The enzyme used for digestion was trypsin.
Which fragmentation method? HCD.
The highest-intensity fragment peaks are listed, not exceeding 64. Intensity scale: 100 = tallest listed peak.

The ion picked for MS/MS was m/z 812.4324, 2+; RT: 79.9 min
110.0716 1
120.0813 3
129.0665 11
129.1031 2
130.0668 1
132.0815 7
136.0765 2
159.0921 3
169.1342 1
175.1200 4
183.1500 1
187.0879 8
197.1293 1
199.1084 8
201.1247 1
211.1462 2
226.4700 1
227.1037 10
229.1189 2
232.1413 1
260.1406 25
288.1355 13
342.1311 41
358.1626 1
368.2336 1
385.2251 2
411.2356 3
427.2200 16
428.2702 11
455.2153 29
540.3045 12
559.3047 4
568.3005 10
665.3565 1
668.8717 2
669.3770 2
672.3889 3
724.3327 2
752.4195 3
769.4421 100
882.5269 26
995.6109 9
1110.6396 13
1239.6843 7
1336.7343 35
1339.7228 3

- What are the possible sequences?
  - TWPEDILPLMPVGR (confidence 99%)

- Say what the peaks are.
  159.09,imm W
169.13,internal PV-CO
175.12,y1
183.15,internal LP-CO
197.13,internal PV
199.11,internal PE-CO
201.12,internal DI-CO
211.15,internal LP
227.10,internal PE
229.12,internal DI
232.14,y2
260.14,a2
288.14,b2
342.13,internal PED
358.16,internal EDI
385.23,y7++
411.24,y4-NH3
455.22,internal PEDI
559.30,y5
568.30,internal PEDIL
665.36,internal PEDILP
668.87,y12++
669.38,y12++ 13C
672.39,y6
724.33,b6-H2O
752.42,y7-NH3
769.44,y7
882.53,y8
995.61,y9
1110.64,y10
1239.68,y11
1336.73,y12

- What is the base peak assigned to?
  The ion y7 accounts for m/z 769.4421: the last 7 residues (PLMPVGR), charge 1+.

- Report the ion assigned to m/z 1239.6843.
  Ion: y11. m/z: 1239.6843. Corresponds to the last 11 residues (EDILPLMPVGR), charge 1+.

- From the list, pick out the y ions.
  y1, y2, y5, y6, y7, y8, y9, y10, y11 and y12.

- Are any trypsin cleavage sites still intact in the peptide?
  Missed cleavages: none.